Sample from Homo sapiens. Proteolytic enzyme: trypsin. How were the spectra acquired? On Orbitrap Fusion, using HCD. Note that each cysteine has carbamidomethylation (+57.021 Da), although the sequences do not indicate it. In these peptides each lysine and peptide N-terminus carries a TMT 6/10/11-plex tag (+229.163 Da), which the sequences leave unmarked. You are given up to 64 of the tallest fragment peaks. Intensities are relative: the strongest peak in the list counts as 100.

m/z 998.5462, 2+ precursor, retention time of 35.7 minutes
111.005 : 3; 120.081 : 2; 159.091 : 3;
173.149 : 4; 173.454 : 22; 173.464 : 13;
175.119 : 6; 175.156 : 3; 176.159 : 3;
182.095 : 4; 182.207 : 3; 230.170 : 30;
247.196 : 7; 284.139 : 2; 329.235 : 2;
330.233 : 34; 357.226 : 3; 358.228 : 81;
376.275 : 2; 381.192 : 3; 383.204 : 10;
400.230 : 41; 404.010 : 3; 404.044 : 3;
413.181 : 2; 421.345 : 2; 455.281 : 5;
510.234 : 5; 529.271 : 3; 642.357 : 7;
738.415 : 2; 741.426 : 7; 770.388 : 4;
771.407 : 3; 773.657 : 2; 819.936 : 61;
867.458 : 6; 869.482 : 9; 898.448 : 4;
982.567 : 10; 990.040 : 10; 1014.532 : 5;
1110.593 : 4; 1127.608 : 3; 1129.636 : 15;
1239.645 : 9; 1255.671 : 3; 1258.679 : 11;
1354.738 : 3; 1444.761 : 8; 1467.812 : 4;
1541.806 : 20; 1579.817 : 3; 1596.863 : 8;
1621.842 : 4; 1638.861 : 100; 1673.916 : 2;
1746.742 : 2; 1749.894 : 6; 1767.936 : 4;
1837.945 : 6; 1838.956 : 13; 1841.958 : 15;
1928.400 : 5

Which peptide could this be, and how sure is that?
QPPWEFLQVLEPGAR
Est. probability: 0.99

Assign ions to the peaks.
1638.861 y14+, 358.228 b1+, 819.936 y14++, 400.230 y4+, 330.233 a1+, 230.170 intact tag, 1541.806 y13+, 1129.636 y10+, 1258.679 y11+, 990.040 precursor-NH3++, 383.204 y4-NH3+, 982.567 y9+, 869.482 y8+, 1596.863 b11+, 1444.761 y12+, 741.426 y7+, 642.357 y6+, 175.119 y1+, 867.458 b5+, 455.281 b2+, 510.234 internal PPWE, 1014.532 b6+, 1621.842 y14-NH3+, 1467.812 b10+, 770.388 internal PPWEFL, 1110.593 b7-NH3+, 771.407 y13++, 1255.671 b8+, 1127.608 b7+, 381.192 internal PPW, 529.271 y5+, 159.091 immonium W, 1354.738 b9+, 284.139 internal PW, 413.181 internal PWE, 120.081 immonium F, 738.415 b4+

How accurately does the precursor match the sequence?
The error is -0.1 ppm relative to the theoretical m/z of 998.5463.